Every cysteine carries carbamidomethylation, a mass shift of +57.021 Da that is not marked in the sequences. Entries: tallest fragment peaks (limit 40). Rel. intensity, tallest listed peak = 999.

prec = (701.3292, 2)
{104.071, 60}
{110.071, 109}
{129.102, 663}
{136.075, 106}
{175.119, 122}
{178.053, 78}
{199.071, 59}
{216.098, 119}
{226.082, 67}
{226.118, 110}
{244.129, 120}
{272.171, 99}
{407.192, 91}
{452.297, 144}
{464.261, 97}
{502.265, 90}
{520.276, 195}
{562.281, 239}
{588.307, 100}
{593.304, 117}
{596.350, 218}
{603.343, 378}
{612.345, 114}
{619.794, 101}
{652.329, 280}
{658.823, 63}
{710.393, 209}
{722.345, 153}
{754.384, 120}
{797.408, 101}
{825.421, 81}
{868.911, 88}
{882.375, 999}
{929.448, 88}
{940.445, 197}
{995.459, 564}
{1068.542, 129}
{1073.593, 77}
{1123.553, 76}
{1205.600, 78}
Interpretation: YDKICEEAFAR (near certain)
Elemental formula: C61H92N16O20S | Calculated mass: 1400.6395 Da | Mass error: +3.1 ppm | Matched intensity: 44% | Bond coverage: 8 of 10 | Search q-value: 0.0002 | Residues the ladder does not order: A8-A10
Annotation: 882.38 -> y7 | 995.46 -> y8 | 562.28 -> y9(2+) | 520.28 -> b4 | 722.35 -> y6 | 175.12 -> y1 | 244.13 -> int DK | 593.30 -> y5 | 136.08 -> imm Y | 619.79 -> y10(2+) | 464.26 -> y4 | 407.19 -> b3 | 502.27 -> b4-18 | 1123.55 -> y9

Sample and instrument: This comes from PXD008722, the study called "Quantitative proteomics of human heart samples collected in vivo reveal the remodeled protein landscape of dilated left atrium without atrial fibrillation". Taxon: Homo sapiens. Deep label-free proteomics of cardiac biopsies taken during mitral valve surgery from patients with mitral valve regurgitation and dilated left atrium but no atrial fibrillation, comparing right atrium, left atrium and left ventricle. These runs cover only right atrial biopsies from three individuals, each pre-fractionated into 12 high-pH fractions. Conditions of this sample: material: right atrium biopsy; clinical group: mitral valve regurgitation; fraction: 12. Digestion protease: trypsin. How were the spectra acquired? On Q Exactive, using HCD.